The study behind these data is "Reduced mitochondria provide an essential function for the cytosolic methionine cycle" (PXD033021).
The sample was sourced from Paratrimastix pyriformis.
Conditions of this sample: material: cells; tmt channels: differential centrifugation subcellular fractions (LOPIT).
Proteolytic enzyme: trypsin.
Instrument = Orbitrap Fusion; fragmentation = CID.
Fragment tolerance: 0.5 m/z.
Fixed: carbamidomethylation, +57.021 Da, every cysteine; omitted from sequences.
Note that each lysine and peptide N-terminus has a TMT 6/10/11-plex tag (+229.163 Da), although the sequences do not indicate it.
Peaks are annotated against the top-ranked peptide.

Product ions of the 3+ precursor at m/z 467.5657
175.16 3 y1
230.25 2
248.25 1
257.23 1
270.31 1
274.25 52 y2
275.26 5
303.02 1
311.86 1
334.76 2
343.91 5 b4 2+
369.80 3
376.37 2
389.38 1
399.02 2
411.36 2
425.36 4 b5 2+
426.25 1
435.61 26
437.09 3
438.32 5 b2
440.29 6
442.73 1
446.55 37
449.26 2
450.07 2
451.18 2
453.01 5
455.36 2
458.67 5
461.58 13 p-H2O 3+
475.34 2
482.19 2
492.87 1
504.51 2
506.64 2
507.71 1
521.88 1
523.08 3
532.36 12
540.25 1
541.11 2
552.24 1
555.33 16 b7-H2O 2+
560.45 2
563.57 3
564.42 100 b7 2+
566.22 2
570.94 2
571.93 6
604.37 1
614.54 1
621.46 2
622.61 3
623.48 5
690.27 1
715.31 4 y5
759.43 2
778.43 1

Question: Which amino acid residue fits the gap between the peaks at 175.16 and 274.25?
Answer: The gap is 99.09, which matches valine (V), residue mass 99.07.

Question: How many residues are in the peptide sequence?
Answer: Residue count: 9.

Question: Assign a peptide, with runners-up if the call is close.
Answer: AHTM[Oxidation]YYDVR
Conf.: confident
Other candidates: none

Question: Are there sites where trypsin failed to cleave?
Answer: No missed cleavages.

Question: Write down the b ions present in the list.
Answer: b2, b4, b5 and b7.

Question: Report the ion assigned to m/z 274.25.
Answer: m/z 274.25 corresponds to y2, i.e. the last 2 residues (VR), charge 1+.